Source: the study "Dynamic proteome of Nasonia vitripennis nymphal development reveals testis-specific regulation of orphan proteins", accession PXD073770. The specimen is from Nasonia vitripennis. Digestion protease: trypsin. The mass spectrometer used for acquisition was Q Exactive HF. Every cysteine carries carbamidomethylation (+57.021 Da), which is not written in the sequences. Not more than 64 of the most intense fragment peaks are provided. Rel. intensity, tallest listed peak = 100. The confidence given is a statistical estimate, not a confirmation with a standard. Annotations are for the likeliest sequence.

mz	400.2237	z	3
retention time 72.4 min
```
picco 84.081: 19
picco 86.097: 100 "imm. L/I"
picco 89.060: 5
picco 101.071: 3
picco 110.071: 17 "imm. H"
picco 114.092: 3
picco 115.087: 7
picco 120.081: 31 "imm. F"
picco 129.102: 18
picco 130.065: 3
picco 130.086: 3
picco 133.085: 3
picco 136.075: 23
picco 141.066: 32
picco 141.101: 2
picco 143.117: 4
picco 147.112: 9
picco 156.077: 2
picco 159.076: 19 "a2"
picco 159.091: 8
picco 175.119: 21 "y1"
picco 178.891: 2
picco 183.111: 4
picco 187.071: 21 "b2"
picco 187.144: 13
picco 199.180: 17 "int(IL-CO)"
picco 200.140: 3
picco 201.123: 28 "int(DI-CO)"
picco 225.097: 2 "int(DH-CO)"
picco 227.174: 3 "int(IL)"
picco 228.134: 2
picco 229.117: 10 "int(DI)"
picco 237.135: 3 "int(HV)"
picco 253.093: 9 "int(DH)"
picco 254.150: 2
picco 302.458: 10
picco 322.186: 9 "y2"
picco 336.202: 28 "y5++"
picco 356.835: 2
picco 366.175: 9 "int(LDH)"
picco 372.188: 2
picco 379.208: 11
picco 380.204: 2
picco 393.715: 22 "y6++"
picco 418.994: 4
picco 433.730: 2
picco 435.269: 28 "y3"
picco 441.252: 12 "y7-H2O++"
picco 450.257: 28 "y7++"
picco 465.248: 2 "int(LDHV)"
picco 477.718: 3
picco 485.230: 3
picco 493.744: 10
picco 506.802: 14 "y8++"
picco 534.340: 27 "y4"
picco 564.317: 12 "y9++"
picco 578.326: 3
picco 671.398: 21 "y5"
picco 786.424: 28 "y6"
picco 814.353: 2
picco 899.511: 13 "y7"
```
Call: ADILDHVLFR (prob. 99%)
Mods: none | Precursor mass error: -1.1 ppm | Matched intensity: 71% | Protein's organism: Nasonia vitripennis